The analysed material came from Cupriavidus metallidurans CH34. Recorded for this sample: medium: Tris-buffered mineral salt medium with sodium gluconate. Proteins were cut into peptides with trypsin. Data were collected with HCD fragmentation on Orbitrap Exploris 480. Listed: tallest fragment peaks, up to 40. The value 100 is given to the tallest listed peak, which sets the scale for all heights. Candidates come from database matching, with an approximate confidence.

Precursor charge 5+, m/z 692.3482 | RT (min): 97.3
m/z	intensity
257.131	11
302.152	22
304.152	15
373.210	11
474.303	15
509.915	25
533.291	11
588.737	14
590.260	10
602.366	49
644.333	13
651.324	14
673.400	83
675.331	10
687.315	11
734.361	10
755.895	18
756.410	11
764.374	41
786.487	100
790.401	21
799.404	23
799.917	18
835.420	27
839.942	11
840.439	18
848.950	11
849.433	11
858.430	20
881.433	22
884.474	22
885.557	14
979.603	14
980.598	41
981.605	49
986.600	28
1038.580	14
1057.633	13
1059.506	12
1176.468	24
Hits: {"RVVQFLASHPM[Oxidation]VESVAYPELESHPDYELAK": "90%"}
Error: +0.6 ppm | Matched intensity: 32% | Bond coverage: 9 of 29 | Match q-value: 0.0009 | Protein's organism: Cupriavidus metallidurans
Peaks accounted for: 835.42 [y7], 1059.51 [y9], 651.32 [y11++], 764.37 [y13++], 509.92 [y13+++], 881.43 [y15++], 1038.58 [b9], 755.90 [b13++], 799.40 [b14++], 848.95 [b15++], 884.47 [b16++], 644.33 [b17+++], 790.40 [b14-H2O++], 839.94 [b15-H2O++], 840.44 [b15-NH3++]